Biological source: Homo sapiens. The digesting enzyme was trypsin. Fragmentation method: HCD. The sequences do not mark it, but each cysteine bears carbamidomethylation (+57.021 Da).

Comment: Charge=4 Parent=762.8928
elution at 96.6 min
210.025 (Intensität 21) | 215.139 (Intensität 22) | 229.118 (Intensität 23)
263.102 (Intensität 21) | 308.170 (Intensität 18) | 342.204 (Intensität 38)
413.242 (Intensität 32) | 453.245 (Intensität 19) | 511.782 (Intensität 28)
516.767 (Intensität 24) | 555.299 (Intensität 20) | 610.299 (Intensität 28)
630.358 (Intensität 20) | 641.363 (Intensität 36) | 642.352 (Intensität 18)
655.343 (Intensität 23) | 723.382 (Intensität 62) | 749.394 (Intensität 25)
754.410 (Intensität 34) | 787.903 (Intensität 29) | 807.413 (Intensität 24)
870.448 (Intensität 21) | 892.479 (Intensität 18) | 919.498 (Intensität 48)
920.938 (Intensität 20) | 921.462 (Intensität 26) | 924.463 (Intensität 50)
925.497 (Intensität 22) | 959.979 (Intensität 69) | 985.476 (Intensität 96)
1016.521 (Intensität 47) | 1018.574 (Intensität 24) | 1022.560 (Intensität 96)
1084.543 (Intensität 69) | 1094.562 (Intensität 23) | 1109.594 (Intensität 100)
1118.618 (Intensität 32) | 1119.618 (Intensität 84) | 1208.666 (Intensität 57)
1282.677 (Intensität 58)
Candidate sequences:
1. KGNFYIFDVLDQDGNIVSPSEIQAHLK via the M+1 peak, 85%
2. other, 15%
Monoisotopic mass: 3046.5400 Da
Bond coverage: 8 of 26
Taxon: Homo sapiens
Measured neutral mass: 3047.542 Da (M+1 peak)
Residues whose order the peaks leave open: K1-Y5, L10-I16, P19-K27
Peak assignments:
ion	m/z
internal LD	229.118
internal FD	263.102
y9^2	511.782
y10^2	555.299
b5	610.299
y18^3	655.343
b6	723.382
b7	870.448
b8	985.476
parent^3	1016.521
y9	1022.560
b9	1084.543
y10	1109.594
y11	1208.666